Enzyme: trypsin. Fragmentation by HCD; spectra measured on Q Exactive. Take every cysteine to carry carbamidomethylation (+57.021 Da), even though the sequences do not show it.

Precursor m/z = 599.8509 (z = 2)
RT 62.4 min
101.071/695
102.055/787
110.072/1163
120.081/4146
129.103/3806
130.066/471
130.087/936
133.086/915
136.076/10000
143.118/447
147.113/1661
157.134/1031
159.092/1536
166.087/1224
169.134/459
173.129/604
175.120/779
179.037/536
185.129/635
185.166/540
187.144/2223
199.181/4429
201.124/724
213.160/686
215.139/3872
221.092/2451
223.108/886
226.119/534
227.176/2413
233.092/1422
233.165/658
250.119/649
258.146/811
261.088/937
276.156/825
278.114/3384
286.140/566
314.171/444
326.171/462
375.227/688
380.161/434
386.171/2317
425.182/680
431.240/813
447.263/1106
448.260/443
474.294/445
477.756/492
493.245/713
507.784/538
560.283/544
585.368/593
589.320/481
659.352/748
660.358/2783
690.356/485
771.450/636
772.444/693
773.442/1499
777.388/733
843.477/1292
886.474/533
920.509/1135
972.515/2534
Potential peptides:
1. ALKDWPDLLK (0.90)
PTMs: none | Molecular formula: C57H91N13O15 | Intensity explained: 14% | Cleavages seen: 5 of 9 | Observed mass: 1197.687 Da
Peak labels:
y1-H2O: 129.103
y1-NH3: 130.087
y1: 147.113
a2: 157.134
W immonium: 159.092
b2: 185.129
y8^2+: 507.784
y5: 585.368
y6: 771.450
y7: 886.474